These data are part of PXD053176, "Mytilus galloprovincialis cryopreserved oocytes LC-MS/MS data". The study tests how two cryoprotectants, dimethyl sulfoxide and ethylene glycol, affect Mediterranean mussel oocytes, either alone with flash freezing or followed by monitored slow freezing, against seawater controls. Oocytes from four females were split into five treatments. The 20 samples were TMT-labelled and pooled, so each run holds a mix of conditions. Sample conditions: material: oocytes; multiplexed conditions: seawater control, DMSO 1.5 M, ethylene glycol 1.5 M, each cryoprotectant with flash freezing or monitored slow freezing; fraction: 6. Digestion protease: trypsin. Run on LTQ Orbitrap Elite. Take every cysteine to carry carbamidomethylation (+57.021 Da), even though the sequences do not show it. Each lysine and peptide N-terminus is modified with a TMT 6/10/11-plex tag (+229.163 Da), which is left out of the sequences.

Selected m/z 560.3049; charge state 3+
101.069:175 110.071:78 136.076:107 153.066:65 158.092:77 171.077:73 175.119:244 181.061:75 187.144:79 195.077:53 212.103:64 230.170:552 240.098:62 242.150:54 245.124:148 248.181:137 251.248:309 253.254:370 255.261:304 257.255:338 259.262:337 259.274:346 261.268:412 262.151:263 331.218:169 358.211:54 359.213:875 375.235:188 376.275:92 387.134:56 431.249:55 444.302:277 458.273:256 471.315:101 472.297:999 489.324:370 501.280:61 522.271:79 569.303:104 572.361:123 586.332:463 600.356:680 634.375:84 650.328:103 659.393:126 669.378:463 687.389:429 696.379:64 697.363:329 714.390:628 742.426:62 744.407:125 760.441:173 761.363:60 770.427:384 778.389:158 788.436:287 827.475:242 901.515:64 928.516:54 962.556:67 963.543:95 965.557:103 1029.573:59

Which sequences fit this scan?
EIQSTLQQM(+15.99)ISR, 0.99

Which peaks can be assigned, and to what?
101.069: imm(Q) | 158.092: y1-NH3 | 175.119: y1 | 230.170: intact tag | 242.150: internal IQ | 245.124: y2-NH3 | 262.151: y2 | 331.218: a1 | 358.211: y3-NH3 | 359.213: b1 | 375.235: y3 | 444.302: a2 | 458.273: y4-CH4SO | 472.297: b2 | 522.271: y4 | 572.361: a3 | 586.332: y5-CH4SO | 600.356: b3 | 650.328: y5 | 659.393: a4 | 669.378: b4-H2O | 687.389: b4 | 714.390: y6-CH4SO | 760.441: a5 | 761.363: y6-NH3 | 770.427: b5-H2O | 778.389: y6 | 788.436: b5 | 827.475: y7-CH4SO | 901.515: b6 | 928.516: y8-CH4SO | 1029.573: b7

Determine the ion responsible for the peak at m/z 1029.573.
You are looking at b7 at m/z 1029.573, which corresponds to the first 7 residues (EIQSTLQ), charge 1+.

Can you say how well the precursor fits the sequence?
Since the calculated m/z is 560.3047, the error works out to +0.4 ppm.

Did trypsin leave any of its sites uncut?
None.